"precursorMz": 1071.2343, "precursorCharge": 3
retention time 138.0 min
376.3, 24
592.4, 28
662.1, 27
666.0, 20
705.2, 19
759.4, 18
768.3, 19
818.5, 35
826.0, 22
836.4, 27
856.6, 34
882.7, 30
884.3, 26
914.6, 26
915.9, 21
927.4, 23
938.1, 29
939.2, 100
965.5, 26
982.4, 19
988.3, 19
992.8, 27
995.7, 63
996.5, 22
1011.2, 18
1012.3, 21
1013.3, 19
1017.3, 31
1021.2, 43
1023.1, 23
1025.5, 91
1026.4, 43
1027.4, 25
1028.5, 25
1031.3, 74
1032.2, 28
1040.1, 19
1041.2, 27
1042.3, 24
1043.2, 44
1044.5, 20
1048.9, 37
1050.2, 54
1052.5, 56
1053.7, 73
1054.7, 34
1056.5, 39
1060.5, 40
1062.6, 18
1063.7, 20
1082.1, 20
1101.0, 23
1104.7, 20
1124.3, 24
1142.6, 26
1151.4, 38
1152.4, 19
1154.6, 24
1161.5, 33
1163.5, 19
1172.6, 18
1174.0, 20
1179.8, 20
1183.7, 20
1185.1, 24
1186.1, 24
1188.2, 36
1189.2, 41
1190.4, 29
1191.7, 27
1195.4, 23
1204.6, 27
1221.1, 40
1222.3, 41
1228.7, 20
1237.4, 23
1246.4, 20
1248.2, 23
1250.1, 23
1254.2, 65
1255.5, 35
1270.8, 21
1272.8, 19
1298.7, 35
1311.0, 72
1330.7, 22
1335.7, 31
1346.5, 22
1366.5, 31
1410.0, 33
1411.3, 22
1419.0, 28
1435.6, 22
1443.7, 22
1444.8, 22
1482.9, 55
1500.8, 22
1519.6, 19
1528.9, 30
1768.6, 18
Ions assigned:
376.3	y1+ +K(+229.16)
592.4	y3+ +SE
705.2	y4+ +L
965.5	y6+ +EM
1052.5	y7+ +S
1151.4	y8+ +V
1222.3	y9+ +A
1335.7	y10+ +L
1056.5	b8+
1435.6	b11+ +EHI
882.7	b14++ +VDN
939.2	b15++ +I
995.7	b16++ +L
1031.3	b17++ +A
1124.3	b19++ +VS
1254.2	b21++ +EM
1311.0	b22++ +L
1419.0	b24++ +SE
836.4	y5+ or b21+++
1152.4	y8+ isotope
Putative peptide: (+229.16)-IGHTGMETEHIVDNILAVSEMLSEK(+229.16)
Posterior probability: 99%
Mods: a TMT 6/10/11-plex tag on the N-terminus and a TMT 6/10/11-plex tag on K25 | Monoisotopic mass: 3210.6670 Da | Matched intensity: 27% | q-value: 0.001 | Organism: Mus musculus | Precursor neutral mass: 3210.681 Da | Residues whose order the peaks leave open: I1-T8, E9-I11, V12-N14, E20-M21, S23-E24

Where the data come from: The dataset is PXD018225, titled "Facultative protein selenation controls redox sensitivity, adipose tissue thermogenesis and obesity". The sample derives from Mus musculus. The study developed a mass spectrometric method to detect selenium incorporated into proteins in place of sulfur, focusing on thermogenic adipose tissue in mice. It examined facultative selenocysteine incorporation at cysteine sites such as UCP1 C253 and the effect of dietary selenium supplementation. Proteins were digested with trypsin. MS2 spectra: CID, acquired on LTQ Orbitrap Velos. The fragment scans are low resolution (about ±0.5 m/z).